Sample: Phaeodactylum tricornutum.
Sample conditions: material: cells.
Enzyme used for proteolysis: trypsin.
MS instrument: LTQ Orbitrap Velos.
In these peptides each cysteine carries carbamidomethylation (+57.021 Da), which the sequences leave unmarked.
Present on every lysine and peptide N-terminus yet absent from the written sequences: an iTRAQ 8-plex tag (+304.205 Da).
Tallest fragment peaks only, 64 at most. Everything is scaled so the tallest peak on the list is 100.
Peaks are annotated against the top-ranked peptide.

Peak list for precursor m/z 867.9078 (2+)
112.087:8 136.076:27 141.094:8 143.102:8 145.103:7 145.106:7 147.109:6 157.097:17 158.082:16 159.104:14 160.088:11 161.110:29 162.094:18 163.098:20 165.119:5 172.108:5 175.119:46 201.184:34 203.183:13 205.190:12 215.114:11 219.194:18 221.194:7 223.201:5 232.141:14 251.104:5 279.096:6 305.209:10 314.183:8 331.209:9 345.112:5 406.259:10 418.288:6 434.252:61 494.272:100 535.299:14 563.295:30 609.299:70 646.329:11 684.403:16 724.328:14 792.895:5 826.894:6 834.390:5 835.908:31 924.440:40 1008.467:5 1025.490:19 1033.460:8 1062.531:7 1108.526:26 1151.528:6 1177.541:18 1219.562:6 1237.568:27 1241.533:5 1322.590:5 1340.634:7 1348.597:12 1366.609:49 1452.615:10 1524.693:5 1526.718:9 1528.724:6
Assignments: 175.119 (y1 +R), 232.141 (y2 +G), 331.209 (y3 +V), 494.272 (y4 +Y), 609.299 (y5 +D), 724.328 (y6 +D), 924.440 (y8 +SL), 1025.490 (y9 +T), 434.252 (b1 +E), 563.295 (b2 +E), 215.114 (y2-NH3), 314.183 (y3-NH3), 1008.467 (y9-NH3), 1237.568 (y11-CH4SO), 1062.531 (b7-CH4SO), 1108.526 (b7-H2O), 406.259 (a1), 535.299 (a2), 835.908 (p-CH4SO++), 157.097 (int. VG), 251.104 (int. DY-CO), 279.096 (int. DY), 112.087 (Imm-R-NH3), 136.076 (Imm-Y)
Rank 1: EEM(+15.99)TSLDDYVGR
Confidence in the match: 0.99
Molecular formula: C65[13C]7H115N18[15N]O28S | Precursor mass error: -4.3 ppm | Explained intensity: 57% | Cleavages seen: 10 of 11 | Protein match: Heat shock protein 90 (Q5DK78) | Location: 426-437 | Protein's organism: Phaeodactylum tricornutum | Neutral mass: 1733.801 Da